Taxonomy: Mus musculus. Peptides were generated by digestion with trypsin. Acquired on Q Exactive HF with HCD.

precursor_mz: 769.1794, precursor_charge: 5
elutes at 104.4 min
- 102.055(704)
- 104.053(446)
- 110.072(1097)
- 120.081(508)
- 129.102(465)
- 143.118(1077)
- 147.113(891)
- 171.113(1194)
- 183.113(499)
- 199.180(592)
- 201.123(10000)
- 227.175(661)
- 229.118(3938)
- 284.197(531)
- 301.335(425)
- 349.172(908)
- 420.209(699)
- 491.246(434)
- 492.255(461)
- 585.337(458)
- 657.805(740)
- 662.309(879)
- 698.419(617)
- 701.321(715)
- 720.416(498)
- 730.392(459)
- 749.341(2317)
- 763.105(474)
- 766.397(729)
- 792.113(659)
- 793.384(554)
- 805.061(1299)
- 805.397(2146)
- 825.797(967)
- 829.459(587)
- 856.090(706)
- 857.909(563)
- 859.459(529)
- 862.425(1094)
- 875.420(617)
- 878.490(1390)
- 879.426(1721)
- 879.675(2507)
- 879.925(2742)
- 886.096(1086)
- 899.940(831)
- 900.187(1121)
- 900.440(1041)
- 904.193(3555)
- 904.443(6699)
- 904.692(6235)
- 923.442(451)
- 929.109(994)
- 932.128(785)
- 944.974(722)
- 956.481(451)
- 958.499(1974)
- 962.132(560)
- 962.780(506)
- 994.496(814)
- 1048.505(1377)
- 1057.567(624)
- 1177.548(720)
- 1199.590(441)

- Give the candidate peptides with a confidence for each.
  1. DLVTRLMEVEQDQRITAEEAISHEWISGNAASDK - 99%

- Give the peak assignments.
  201.123: a2, 229.118: b2, 749.341: y8, 805.397: y22+++ iso1, 958.499: b8, 1048.505: y10, 805.061: y22+++, 110.072: Imm-H, 862.425: y9, 886.096: y24+++, 929.109: y25+++, 349.172: y3, 147.113: y1, 662.309: y7, 932.128: b24+++, 657.805: y12++, 1177.548: y11, 701.321: y13++, 102.055: Imm-E, 420.209: y4, 1057.567: b9, 698.419: b6, 829.459: b7, 857.909: y16++, 962.132: y26+++, 793.384: y15++, 129.102: y1-H2O, 585.337: b5, 104.053: Imm-M, 491.246: y5

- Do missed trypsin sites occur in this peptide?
  The sequence shows 2: after R5 and R14.